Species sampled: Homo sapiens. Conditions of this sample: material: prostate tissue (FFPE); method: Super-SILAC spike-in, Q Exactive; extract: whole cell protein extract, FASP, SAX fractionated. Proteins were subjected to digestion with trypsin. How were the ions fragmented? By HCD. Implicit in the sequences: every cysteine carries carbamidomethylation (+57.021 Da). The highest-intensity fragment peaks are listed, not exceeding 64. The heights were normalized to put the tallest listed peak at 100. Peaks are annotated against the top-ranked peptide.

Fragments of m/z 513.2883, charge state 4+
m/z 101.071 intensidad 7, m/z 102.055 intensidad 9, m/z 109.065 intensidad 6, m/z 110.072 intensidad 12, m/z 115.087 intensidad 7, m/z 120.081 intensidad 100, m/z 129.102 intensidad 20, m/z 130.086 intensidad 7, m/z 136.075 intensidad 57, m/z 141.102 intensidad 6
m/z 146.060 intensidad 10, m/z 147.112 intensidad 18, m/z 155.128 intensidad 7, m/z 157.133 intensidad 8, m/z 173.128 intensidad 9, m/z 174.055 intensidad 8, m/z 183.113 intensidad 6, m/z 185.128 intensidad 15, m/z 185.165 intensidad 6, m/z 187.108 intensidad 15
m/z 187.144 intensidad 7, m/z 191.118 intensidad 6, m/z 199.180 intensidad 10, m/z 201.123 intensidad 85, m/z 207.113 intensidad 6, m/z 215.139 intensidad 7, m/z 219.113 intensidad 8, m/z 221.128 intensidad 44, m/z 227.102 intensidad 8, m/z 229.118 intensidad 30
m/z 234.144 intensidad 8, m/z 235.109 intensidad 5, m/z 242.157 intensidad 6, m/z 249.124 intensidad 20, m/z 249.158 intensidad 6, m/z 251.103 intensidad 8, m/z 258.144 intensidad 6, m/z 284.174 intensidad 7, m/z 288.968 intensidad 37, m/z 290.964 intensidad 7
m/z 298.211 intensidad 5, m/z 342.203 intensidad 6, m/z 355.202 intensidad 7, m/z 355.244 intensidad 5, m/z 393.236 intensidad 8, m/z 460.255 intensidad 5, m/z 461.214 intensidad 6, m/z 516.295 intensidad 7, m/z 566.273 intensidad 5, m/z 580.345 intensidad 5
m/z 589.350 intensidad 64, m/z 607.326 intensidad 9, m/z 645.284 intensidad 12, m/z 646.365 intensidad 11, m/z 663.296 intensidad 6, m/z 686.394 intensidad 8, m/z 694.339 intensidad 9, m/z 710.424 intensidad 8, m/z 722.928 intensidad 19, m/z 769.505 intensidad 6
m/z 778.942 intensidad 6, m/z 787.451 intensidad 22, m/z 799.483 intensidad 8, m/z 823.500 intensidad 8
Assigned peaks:
102.055  immonium E
110.072  immonium H
120.081  immonium F
129.102  y1-H2O
130.086  y1-NH3
147.112  y1
157.133  internal LA-CO
185.128  internal LA
187.144  internal LT-CO
201.123  a2
215.139  internal LT
221.128  internal TF-CO
227.102  internal PE
229.118  b2
249.124  internal TF
258.144  internal EK
284.174  y2
298.211  internal LLA
393.236  y10 3+
580.345  y10-H2O 2+
589.350  y10 2+
645.284  b6-H2O
663.296  b6
710.424  y6
722.928  y13 2+
778.942  y14-NH3 2+
787.451  y14 2+
823.500  y7
Call: N[Deamidated]LTFEGPLPEKIELLAHK (confidence 99%)
Modifications: deamidation on N1; Formula: C95H152N22O28; Calculated monoisotopic mass: 2049.1146 Da; Error: +4.6 ppm; Intensity explained: 62%